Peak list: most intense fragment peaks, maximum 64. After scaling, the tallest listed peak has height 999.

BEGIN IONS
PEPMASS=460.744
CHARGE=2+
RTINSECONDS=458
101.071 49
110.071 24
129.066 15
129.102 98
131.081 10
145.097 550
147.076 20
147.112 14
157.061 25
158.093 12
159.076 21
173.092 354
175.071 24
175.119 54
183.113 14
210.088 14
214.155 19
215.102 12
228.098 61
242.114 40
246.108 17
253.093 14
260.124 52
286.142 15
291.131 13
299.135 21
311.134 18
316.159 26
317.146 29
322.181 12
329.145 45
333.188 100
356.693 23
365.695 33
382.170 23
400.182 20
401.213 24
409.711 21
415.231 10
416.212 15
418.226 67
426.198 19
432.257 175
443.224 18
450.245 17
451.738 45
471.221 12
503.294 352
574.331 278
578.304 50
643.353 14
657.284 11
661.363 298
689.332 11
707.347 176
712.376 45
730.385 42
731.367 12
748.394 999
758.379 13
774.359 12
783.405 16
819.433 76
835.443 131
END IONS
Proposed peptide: TASSAAVSAR (prob. 99%)
PTMs: none; Formula: C36H65N13O15; Monoisotopic mass: 919.4723 Da; Share of listed intensity explained: 79%; Backbone bonds with an ion: 8 of 9; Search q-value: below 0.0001; Organism: Akkermansia muciniphila; Neutral mass: 919.473 Da; Residues whose order the peaks leave open: S8-A9
Fragment annotation: 131.081: internal AS-28; 145.097: a2; 147.076: internal SS-28; 157.061: internal SS-18; 158.093: y1-17; 159.076: internal AS; 173.092: b2; 175.071: internal SS; 175.119: y1; 228.098: internal ASS-18; 242.114: b3-18; 246.108: internal ASS; 260.124: b3; 316.159: y3-17; 317.146: internal ASSA; 322.181: y7-18^2+; 329.145: b4-18; 333.188: y3; 365.695: y8-18^2+; 400.182: b5-18; 401.213: y9-18^2+; 415.231: y4-17; 432.257: y4; 451.738: precursor-18^2+; 471.221: b6-18; 503.294: y5; 574.331: y6; 643.353: y7-18; 661.363: y7; 730.385: y8-18; 731.367: y8-17; 748.394: y8; 819.433: y9

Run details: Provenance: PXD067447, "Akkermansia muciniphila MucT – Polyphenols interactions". Taxonomy: Akkermansia muciniphila ATCC BAA-835. Sample details: strain: MucT (ATCC BAA-835); material: cells; medium: basal medium; treatment: vehicle control; time: 21 h. The proteins were cleaved with trypsin. The instrument in this experiment was Orbitrap Exploris 480; ions were fragmented by HCD.